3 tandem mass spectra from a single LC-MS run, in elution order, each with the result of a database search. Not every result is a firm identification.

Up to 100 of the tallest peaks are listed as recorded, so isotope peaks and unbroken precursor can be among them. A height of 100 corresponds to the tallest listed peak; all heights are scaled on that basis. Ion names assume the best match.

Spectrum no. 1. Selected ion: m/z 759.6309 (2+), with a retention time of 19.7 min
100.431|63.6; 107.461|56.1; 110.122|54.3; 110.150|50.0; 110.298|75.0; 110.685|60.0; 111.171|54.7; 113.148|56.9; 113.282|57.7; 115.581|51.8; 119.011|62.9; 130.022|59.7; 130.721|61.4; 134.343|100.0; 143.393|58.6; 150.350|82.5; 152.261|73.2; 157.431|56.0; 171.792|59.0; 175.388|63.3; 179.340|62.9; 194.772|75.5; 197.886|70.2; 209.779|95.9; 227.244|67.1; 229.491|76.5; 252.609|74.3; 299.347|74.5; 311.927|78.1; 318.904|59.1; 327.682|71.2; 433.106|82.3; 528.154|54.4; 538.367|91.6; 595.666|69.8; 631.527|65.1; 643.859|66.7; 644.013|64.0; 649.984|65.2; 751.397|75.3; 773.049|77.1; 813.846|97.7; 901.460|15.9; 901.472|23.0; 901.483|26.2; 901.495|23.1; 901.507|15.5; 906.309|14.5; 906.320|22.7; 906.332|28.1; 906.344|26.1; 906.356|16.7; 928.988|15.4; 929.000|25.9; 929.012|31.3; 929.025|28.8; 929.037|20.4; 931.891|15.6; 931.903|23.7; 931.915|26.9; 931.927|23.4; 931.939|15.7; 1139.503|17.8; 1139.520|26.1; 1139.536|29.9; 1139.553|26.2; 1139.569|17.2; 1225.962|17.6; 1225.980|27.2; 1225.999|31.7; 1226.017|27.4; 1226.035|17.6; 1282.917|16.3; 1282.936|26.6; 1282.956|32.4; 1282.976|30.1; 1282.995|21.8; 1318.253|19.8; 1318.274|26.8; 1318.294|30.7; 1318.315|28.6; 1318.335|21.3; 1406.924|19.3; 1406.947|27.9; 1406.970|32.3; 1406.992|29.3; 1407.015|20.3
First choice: none found

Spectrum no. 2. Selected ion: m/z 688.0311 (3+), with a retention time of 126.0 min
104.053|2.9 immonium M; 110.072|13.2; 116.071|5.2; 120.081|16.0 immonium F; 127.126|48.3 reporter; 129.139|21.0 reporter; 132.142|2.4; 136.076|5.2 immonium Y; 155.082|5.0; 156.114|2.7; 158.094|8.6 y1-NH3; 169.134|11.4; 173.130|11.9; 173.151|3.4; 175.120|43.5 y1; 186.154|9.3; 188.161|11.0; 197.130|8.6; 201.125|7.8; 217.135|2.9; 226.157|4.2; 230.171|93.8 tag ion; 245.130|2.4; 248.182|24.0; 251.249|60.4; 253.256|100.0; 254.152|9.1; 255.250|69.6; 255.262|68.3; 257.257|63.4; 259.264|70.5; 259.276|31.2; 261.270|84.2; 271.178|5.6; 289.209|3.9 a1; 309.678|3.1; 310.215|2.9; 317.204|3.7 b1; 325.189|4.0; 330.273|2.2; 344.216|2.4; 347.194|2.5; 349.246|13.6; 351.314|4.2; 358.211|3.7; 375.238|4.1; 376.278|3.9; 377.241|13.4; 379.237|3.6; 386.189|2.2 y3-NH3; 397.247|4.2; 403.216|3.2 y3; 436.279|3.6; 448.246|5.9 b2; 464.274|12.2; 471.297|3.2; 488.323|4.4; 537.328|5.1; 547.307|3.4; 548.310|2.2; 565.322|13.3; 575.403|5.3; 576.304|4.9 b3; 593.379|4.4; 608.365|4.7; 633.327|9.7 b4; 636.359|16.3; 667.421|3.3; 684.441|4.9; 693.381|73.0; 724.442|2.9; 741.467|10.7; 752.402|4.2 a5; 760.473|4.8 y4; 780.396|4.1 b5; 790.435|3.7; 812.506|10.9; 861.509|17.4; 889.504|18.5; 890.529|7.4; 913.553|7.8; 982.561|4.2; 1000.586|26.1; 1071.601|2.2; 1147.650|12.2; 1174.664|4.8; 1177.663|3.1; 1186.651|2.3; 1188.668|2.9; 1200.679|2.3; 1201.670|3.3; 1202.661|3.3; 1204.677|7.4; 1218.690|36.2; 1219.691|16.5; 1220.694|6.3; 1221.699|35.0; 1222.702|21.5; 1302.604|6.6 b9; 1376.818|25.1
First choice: [+229.1629]-SMQGFPFYDK[+229.1629]PMR
Confidence in the match: favoured, 80%
Apparently also in the isolation window: [+229.1629]-FSATGPVLSIR (2+), giving 375.24: y3, 464.27: b2, 488.32: y4, 636.36: b4, 684.44: y6, 693.38: b5, 741.47: y7, 790.44: b6, 889.50: b7, 913.55: y9, 1000.59: y10

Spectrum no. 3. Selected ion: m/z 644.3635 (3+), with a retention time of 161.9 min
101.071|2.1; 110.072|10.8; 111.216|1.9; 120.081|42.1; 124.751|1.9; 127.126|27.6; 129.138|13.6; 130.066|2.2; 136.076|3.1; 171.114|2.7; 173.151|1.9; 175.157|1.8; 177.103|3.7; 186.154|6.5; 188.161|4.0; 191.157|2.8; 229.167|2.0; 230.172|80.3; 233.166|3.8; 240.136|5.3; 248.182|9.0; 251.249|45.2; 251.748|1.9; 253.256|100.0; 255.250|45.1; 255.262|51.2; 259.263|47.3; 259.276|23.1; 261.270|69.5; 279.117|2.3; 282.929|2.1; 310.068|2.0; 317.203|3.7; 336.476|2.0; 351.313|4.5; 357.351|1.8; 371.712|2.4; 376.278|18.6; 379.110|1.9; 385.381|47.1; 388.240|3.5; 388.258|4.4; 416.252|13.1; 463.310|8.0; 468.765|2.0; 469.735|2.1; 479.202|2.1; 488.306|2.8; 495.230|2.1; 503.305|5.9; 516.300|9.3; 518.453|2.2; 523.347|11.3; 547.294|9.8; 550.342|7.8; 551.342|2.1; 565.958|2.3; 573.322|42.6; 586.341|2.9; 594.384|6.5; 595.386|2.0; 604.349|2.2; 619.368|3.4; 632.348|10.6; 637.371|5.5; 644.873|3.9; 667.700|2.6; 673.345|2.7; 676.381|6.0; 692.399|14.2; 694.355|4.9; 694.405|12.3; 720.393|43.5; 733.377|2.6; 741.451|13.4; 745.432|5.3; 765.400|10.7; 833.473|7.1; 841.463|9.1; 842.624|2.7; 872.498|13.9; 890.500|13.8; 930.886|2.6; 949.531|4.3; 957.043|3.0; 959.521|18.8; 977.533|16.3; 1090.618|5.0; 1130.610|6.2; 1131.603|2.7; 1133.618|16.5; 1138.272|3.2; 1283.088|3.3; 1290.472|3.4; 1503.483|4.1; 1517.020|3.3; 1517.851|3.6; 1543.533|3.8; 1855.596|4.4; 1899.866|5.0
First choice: unknown

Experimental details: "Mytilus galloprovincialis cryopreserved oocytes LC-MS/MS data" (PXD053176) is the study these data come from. The biological material was derived from Mytilus galloprovincialis. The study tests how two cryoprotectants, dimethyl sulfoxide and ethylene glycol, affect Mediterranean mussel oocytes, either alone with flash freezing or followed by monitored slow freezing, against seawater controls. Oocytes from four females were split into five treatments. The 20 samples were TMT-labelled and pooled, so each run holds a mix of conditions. The proteins were cleaved with trypsin. MS/MS acquired on LTQ Orbitrap Elite.